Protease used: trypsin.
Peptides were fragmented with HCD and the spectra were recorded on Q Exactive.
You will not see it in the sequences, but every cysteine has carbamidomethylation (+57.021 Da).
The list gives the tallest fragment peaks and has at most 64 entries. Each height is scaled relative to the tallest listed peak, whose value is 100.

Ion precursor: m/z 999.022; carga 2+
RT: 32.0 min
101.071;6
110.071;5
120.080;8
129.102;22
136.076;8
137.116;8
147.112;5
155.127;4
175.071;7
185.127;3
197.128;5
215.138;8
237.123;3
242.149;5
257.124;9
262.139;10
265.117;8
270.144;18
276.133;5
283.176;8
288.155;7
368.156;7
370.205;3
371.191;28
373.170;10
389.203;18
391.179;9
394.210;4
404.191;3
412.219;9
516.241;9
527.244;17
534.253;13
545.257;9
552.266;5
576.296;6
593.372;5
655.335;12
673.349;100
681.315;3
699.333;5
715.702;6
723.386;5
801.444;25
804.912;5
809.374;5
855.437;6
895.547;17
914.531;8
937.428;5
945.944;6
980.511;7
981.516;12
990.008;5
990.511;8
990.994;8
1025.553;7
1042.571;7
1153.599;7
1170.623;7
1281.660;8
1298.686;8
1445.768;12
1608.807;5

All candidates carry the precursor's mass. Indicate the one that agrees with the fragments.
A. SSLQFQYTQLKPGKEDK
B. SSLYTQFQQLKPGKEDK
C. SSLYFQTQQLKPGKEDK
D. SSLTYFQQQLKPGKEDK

D, SSLTYFQQQLKPGKEDK. Tally of matched b and y ions: 11 for A, 14 for B, 11 for C and 19 for D.

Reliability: 99%
Annotation:
- 101.071: immonium Q
- 120.080: immonium F
- 129.102: y1-H2O
- 136.076: immonium Y
- 147.112: y1
- 175.071: b2
- 197.128: int LT-H2O
- 215.138: int LT
- 237.123: int TY-CO
- 242.149: int QL
- 257.124: int QQ
- 262.139: y2
- 265.117: int TY
- 270.144: b3-H2O
- 276.133: int FQ
- 283.176: int KPG
- 288.155: b3
- 370.205: int QQL
- 371.191: b4-H2O
- 373.170: y3-H2O
- 389.203: b4
- 391.179: y3
- 404.191: int FQQ
- 412.219: int PGKE
- 527.244: int PGKED
- 534.253: b5-H2O
- 552.266: b5
- 576.296: y5
- 655.335: y6-H2O
- 673.349: y6
- 681.315: b6-H2O
- 699.333: b6
- 723.386: y12++
- 801.444: y7
- 804.912: y13++
- 809.374: b7-H2O
- 855.437: y14++
- 914.531: y8
- 937.428: b8-H2O
- 990.008: parent-H2O++
- 990.511: parent-NH3++
- 1025.553: y9-NH3
- 1042.571: y9
- 1153.599: y10-NH3
- 1281.660: y11-NH3
- 1298.686: y11
- 1445.768: y12
- 1608.807: y13